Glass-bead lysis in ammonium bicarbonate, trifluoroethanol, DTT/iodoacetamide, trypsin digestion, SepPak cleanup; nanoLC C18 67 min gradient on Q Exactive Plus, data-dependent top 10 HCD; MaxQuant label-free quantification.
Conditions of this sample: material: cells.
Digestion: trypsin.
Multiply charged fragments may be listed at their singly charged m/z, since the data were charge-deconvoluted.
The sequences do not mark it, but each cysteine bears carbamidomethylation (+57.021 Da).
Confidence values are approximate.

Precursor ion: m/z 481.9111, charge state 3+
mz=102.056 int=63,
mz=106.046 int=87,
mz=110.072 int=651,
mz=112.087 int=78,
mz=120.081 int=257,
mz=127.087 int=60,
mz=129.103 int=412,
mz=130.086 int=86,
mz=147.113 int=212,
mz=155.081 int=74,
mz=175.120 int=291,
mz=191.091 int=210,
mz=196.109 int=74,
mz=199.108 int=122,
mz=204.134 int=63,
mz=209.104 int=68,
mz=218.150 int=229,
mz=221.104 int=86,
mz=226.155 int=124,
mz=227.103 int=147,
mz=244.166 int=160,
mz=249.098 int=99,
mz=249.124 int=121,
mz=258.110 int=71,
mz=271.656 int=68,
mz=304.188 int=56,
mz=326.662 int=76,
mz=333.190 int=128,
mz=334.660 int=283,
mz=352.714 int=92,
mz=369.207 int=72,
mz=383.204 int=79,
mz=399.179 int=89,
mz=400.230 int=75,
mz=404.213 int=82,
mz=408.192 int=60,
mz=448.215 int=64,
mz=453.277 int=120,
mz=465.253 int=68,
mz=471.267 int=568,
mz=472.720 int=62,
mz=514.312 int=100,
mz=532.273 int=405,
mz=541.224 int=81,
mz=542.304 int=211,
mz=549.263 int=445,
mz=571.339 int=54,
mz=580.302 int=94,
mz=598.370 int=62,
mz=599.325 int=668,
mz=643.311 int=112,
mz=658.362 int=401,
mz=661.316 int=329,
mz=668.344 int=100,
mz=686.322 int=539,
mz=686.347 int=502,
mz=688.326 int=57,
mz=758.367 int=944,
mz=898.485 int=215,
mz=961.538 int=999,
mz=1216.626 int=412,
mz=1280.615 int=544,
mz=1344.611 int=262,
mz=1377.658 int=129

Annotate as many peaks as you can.
147.113 = y1 | 218.150 = y2 | 404.213 = y4 | 532.273 = y6 | 661.316 = y7 | 758.367 = y8 | 400.230 = b4 | 471.267 = b5 | 542.304 = b6 | 271.656 = b6++ | 599.325 = b7 | 129.103 = y1-H2O | 130.086 = y1-NH3 | 643.311 = y7-H2O | 383.204 = b4-NH3 | 668.344 = b8-H2O | 448.215 = b10-NH3++ | 514.312 = a6 | 258.110 = internal EGA | 541.224 = internal PEGAGE | 102.056 = E immonium | 112.087 = R-NH3 immonium

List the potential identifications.
RATAAAGSPEGAGEAK
Est. probability: 99%
Other contenders: none close

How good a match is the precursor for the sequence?
Calculation gives m/z 481.9111, hence an error of +0.1 ppm.

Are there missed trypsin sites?
1 altogether: after R1.

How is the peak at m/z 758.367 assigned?
m/z 758.367 corresponds to y8, i.e. the last 8 residues (PEGAGEAK), charge 1+.

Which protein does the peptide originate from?
Transcription termination factor Rho (rho, A0ABY3YY75), residues 148 to 163.